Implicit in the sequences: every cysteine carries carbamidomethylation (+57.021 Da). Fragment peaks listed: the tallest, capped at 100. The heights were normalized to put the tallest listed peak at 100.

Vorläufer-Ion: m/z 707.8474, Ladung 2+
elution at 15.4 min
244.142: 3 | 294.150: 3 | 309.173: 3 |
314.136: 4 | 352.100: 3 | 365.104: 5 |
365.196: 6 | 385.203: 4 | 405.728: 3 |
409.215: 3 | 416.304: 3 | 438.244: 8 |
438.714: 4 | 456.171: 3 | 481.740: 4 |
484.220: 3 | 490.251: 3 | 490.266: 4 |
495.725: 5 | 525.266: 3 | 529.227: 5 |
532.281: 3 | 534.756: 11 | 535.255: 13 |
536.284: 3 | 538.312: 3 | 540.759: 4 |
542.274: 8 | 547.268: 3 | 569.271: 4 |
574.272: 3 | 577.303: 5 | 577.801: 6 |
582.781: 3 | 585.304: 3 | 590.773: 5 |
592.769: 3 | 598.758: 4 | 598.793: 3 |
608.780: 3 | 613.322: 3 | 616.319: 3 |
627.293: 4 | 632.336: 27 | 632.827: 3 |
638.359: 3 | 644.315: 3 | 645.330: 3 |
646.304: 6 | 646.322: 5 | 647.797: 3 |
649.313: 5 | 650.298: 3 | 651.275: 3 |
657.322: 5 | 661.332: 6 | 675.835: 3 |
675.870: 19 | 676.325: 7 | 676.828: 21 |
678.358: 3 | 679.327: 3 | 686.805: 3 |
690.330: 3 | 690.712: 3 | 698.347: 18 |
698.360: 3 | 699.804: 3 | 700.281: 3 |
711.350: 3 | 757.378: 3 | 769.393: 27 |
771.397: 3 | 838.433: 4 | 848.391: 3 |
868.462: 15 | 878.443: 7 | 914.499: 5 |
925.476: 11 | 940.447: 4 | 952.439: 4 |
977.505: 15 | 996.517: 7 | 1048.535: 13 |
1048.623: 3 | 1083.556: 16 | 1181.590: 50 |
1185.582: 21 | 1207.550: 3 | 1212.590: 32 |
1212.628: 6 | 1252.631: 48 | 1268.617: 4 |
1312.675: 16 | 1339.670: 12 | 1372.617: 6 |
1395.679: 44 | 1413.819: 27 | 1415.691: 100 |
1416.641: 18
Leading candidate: TTESQVHRELASG
How sure: 0.99
Modified residues: none
Elemental formula: C57H95N19O23
Calculated mass: 1413.6848 Da
Error: -3.2 ppm
Intensity explained: 34%
Backbone bonds with an ion: 11 of 12
From protein: Phospho-2-dehydro-3-deoxyheptonate aldolase, Phe-sensitive (aroG, P0AB92)
Residues: 166-178
Assigned peaks: 1181.590 b10+, 1252.631 b11+, 1212.590 y11+, 632.336 y6+, 769.393 y7+, 1083.556 y10+, 868.462 y8+, 535.255 b9++ isotope, 1339.670 b12+, 534.756 b9++, 542.274 y10++, 996.517 y9+, 661.332 b12-H2O++, 646.304 b6+, 529.227 b5-H2O+, 657.322 y12++, 314.136 b3-H2O+, 385.203 y7++, 582.781 b10-NH3++, 490.251 y9-NH3++

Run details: Species listed for the study: Saccharomyces cerevisiae and Escherichia coli str. K-12 substr. W3110. The study develops a workflow to enrich newly synthesised proteins labelled by BONCAT (azidohomoalanine) using click chemistry and streptavidin affinity capture for metaproteomics. It was tested on a mixture of AHA-labelled E. coli shifted from glucose to lactose and unlabelled yeast. It was then applied to a laboratory biogas reactor community shifted from glucose to ethanol. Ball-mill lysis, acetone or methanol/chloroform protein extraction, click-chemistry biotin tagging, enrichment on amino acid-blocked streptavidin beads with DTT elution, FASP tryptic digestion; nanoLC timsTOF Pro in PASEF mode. The sample: extract: newly synthesised protein eluate (amino acid-blocked streptavidin beads). Enzyme: trypsin. The instrument used was Bruker Daltonics timsTOF series.